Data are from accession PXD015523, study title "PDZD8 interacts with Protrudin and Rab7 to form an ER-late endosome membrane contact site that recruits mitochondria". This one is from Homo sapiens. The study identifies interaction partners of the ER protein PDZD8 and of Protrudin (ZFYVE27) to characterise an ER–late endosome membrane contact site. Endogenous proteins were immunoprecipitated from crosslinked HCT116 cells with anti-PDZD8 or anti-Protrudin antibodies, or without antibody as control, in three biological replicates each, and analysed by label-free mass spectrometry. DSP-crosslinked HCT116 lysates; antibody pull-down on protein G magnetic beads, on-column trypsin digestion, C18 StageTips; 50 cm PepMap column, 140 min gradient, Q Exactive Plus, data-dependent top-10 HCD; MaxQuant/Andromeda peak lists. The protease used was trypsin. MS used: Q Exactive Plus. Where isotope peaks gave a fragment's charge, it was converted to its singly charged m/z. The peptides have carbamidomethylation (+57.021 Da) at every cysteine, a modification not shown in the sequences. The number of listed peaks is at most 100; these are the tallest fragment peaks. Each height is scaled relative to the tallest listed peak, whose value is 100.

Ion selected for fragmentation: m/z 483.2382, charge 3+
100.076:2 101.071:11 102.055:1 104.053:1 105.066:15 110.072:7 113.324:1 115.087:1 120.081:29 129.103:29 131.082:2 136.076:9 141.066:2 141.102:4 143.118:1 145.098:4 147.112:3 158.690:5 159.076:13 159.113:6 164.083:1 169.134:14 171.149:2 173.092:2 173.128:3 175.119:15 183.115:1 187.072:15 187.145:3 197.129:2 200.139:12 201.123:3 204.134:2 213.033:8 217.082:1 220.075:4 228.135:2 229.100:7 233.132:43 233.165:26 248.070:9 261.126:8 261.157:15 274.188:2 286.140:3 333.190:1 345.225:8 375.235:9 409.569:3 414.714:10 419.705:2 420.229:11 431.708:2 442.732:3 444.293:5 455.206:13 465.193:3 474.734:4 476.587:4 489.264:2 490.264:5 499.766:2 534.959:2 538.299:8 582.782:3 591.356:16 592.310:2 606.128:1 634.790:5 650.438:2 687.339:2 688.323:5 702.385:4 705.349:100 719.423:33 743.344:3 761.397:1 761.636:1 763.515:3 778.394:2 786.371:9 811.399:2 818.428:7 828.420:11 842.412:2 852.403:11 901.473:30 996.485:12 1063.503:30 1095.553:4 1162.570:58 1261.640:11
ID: EGGESIRVTEENK [90%]
Formula: C58H98N18O25
Calculated monoisotopic mass: 1446.6951 Da
Error: -1.6 ppm
Backbone bonds with an ion: 4 of 12
Protein: NEDD4-like E3 ubiquitin-protein ligase WWP2 (WWP2, O00308)
Protein's organism: Homo sapiens
Residues the ladder does not order: E1-G2, G3-V8, T9-E11
Peak annotations:
| m/z | ion |
|---|---|
| 102.055 | a1 |
| 129.103 | y1-H2O |
| 131.082 | y2^2 |
| 147.112 | y1 |
| 159.076 | a2 |
| 187.072 | b2 |
| 261.157 | y2 |
| 414.714 | b8^2 |
| 811.399 | b8-NH3 |
| 828.420 | b8 |
| 1261.640 | y11 |